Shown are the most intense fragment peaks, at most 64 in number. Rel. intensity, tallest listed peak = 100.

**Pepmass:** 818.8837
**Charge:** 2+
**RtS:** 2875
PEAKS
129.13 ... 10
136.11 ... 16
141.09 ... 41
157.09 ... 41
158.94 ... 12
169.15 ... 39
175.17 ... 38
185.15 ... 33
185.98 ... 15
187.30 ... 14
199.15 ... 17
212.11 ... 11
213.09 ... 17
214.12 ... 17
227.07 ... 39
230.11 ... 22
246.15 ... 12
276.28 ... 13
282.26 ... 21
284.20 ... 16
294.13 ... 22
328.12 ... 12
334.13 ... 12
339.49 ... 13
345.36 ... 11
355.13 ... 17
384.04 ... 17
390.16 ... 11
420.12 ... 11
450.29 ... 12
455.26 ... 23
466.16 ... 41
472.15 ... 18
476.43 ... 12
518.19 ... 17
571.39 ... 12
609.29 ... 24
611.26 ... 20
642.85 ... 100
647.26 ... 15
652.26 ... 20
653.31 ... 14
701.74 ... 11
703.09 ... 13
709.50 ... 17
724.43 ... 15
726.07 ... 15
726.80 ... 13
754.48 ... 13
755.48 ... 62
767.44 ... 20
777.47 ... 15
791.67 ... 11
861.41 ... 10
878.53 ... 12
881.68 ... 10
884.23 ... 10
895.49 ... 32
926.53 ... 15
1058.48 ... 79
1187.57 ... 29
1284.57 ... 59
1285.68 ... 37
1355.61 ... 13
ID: ALPAPEYQDADQYR
ID confidence: secure
Could also be: none found
Monoisotopic mass: 1635.7529 Da
Precursor error: -0.0 ppm
Bonds covered: 10 of 13
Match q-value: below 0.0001
Order not shown by the fragments: A1-L2, A10-D11, Q12-Y13
Marked peaks: [(642.85, "y10++"), (1058.48, "y8+"), (1284.57, "y10+"), (157.09, "a2+"), (466.16, "y3+"), (175.17, "y1+"), (1285.68, "y10+ isotope"), (185.15, "b2+"), (895.49, "y7+"), (1187.57, "y9+"), (282.26, "b3+"), (652.26, "y5+"), (767.44, "y6+"), (136.11, "immonium Y"), (724.43, "b7-H2O+"), (1355.61, "y11+"), (726.80, "y12++"), (450.29, "b5+")]

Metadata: The sample analysed here came from Mycolicibacterium smegmatis. The digestion used trypsin. The peptides were measured on Orbitrap Fusion. The fragment scans are low resolution (about ±0.5 m/z).